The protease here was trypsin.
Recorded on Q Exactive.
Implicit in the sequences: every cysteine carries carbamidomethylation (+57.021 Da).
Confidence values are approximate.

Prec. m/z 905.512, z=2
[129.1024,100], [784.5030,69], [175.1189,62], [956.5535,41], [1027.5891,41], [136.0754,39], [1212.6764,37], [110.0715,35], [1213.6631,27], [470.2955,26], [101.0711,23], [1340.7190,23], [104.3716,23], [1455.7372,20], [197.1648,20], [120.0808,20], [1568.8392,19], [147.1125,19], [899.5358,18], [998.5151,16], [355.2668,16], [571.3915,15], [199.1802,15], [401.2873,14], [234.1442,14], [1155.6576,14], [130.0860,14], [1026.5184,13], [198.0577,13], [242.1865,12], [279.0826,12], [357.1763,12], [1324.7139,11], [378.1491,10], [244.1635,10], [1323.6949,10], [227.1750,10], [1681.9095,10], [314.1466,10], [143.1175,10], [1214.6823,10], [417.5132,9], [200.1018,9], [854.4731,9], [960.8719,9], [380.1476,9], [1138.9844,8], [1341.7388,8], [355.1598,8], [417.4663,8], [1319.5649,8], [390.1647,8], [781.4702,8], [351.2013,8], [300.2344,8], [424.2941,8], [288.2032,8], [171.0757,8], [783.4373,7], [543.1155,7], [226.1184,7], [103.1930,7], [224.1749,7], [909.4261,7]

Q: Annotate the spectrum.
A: 175.12 = y1 +R, 288.20 = y2 +L, 401.29 = y3 +L, 571.39 = y5 +GI, 784.50 = y7 +NV, 899.54 = y8 +D, 956.55 = y9 +G, 1027.59 = y10 +A, 1155.66 = y11 +Q, 1212.68 = y12 +G, 1340.72 = y13 +Q, 1568.84 = y15 +LD, 1681.91 = y16 +L, 242.19 = b2 +KL, 355.27 = b3 +L, 470.30 = b4 +D, 783.44 = b7 +QGQ, 854.47 = b8 +A, 1026.52 = b10 +GD, 1323.69 = y13-NH3, 224.17 = b2-H2O, 199.18 = LL-CO internal, 200.10 = QA internal, 227.18 = LL internal, 314.15 = QGQ internal, 357.18 = LDQ internal, 101.07 = immonium Q

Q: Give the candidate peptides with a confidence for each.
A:
1. KLLDQGQAGDNVGILLR (near certain, 99%)

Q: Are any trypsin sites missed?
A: 1, on the C-terminal side of K1.

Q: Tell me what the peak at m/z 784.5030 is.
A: You are looking at y7 at m/z 784.5030, which corresponds to the last 7 residues (NVGILLR), charge 1+.